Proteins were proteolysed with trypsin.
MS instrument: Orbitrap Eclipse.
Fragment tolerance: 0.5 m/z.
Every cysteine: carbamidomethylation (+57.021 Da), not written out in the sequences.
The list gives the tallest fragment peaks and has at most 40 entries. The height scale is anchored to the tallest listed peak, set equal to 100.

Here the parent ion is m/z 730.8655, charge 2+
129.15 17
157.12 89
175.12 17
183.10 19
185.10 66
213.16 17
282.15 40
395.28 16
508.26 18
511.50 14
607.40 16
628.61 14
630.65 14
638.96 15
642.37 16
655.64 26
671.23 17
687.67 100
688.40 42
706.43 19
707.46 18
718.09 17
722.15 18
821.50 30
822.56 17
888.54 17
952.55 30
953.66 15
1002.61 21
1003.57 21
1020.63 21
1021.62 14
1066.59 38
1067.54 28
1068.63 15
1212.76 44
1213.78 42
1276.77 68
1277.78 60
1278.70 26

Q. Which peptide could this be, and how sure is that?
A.
* SPPINMDVVVM[Oxidation]SR (confidence 99%)

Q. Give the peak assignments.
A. 175.12 (y1) | 508.26 (y4) | 607.40 (y5) | 706.43 (y6) | 821.50 (y7) | 952.55 (y8) | 1066.59 (y9) | 1276.77 (y11) | 638.96 (y11^2) | 687.67 (y12^2) | 185.10 (b2) | 282.15 (b3) | 395.28 (b4) | 157.12 (a2) | 722.15 (precursor-H2O^2) | 822.56 (y7+i) | 953.66 (y8+i) | 1067.54 (y9+i) | 1277.78 (y11+i)

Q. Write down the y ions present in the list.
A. y1, y4, y5, y6, y7, y8, y9, y11 and y12.

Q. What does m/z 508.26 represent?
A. Peak at m/z 508.26, assigned y4: the last 4 residues (VMSR), charge 1+.

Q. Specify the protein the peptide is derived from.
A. Alveolin domain containing intermediate filament IMC14 (ALV9, A0A125YGR4), residues 294 to 306.

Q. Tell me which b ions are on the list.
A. b2, b3 and b4.